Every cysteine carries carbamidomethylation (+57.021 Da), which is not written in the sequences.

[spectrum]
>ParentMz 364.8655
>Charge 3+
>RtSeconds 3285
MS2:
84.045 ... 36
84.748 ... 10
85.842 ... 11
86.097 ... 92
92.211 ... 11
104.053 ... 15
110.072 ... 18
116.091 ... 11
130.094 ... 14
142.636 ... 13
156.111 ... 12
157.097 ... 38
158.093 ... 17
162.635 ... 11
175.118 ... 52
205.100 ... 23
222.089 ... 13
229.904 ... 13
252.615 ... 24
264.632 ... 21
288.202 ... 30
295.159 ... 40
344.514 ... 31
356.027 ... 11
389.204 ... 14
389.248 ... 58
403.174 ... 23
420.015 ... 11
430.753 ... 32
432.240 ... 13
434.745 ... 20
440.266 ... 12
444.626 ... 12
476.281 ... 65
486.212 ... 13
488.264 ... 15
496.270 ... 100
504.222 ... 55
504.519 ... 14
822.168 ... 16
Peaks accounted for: 86.10 (L/I immonium), 104.05 (M immonium), 158.09 (y1-NH3), 175.12 (y1), 205.10 (a2), 252.62 (b4²⁺), 288.20 (y2), 389.25 (y3), 403.17 (int(MRD)), 430.75 (y7²⁺), 476.28 (y4), 486.21 (b4-H2O), 496.27 (y8²⁺), 504.22 (b4)
Assignment: TMRDISTLR [99%]
Molecular formula: C44H81N15O15S
Calculated monoisotopic mass: 1091.5757 Da
Intensity explained: 58%
Bond coverage: 7 of 8
Observed mass: 1091.575 Da
Stretches of unproven order: R3-D4

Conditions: Organisms in this study: Leishmania tarentolae and Trypanosoma cruzi cruzi. Digestion enzyme: trypsin. Recorded on Q Exactive.